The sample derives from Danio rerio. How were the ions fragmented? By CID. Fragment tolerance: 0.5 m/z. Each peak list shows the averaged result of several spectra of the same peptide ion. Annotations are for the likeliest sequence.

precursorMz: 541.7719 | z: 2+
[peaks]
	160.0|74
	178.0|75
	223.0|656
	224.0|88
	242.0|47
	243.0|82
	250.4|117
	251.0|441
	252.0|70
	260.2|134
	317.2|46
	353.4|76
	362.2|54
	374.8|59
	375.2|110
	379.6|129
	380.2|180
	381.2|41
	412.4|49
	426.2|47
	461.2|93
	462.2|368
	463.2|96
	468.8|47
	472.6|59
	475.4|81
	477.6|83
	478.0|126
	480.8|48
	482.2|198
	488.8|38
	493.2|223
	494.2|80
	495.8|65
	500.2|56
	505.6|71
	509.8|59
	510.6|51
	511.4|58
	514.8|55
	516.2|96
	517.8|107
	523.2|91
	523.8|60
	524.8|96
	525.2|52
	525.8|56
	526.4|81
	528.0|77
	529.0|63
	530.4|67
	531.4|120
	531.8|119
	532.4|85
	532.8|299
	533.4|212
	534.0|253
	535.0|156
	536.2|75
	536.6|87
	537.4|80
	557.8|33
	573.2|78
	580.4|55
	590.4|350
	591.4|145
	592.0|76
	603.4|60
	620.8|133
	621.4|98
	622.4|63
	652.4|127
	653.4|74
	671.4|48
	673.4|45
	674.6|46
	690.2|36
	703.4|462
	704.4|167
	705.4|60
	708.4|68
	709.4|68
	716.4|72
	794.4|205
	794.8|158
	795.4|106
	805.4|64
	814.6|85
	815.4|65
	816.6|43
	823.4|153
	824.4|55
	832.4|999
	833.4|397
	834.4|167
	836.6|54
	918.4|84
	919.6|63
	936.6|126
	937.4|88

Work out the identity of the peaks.
m/z 832.4: y7
m/z 223.0: a2
m/z 703.4: y6
m/z 251.0: b2
m/z 833.4: y7 M+1
m/z 462.2: y4
m/z 590.4: y5
m/z 532.8: prec-H2O 2+
m/z 493.2: b4
m/z 380.2: b3
m/z 704.4: y6 M+1
m/z 823.4: b7
m/z 591.4: y5 M+1
m/z 260.2: y2
m/z 936.6: b8
m/z 375.2: y3
m/z 621.4: b5
m/z 463.2: y4 M+1
m/z 937.4: b8 M+1
m/z 918.4: b8-H2O
m/z 494.2: b4 M+1
m/z 708.4: b6
m/z 805.4: b7-H2O
m/z 919.6: b8-H2O M+1
m/z 603.4: b5-H2O
m/z 824.4: b7 M+1
m/z 362.2: b3-H2O
m/z 381.2: b3 M+1

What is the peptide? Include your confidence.
SYELQSDIK 99%

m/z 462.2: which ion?
The signal at m/z 462.2 corresponds to y4, namely the last 4 residues (SDIK), charge 1+.

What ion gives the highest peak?
m/z 832.4, ion y7, the last 7 residues (ELQSDIK), charge 1+.

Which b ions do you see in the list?
b2, b3, b4, b5, b6, b7 and b8.